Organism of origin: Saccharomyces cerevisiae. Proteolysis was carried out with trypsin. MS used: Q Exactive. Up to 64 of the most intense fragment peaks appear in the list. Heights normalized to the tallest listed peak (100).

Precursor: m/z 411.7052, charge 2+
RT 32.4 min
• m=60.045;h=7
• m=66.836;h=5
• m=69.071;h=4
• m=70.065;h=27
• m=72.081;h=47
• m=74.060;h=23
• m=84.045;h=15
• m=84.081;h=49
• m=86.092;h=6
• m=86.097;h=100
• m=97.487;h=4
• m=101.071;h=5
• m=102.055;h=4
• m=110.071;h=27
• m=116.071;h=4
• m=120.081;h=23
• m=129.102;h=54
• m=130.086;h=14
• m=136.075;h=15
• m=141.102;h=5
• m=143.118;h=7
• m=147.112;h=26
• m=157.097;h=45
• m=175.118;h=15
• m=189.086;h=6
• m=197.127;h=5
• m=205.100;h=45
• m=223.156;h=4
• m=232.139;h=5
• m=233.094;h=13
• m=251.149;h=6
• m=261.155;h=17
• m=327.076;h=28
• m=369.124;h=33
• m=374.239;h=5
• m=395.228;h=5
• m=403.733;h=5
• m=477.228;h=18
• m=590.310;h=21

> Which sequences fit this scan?
- TMLSENK - 95%

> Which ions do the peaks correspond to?
147.112: y1+ +K
261.155: y2+ +N
477.228: y4+ +SE
590.310: y5+ +L
233.094: b2+ +TM
129.102: y1-H2O+
130.086: y1-NH3+
74.060: a1+
205.100: a2+
60.045: S immonium
84.045: E-H2O immonium
84.081: K-NH3 immonium
86.097: L/I immonium
102.055: E immonium

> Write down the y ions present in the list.
y1, y2, y4 and y5.

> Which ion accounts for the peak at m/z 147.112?
What appears at m/z 147.112 is y1+, namely the last residue (K), charge 1+.

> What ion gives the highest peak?
The peak at m/z 86.097 belongs to L/I immonium, i.e. the immonium ion of leucine or isoleucine.

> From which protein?
Ribosomal lysine N-methyltransferase 1 (RKM1, Q08961), residues 452 to 458.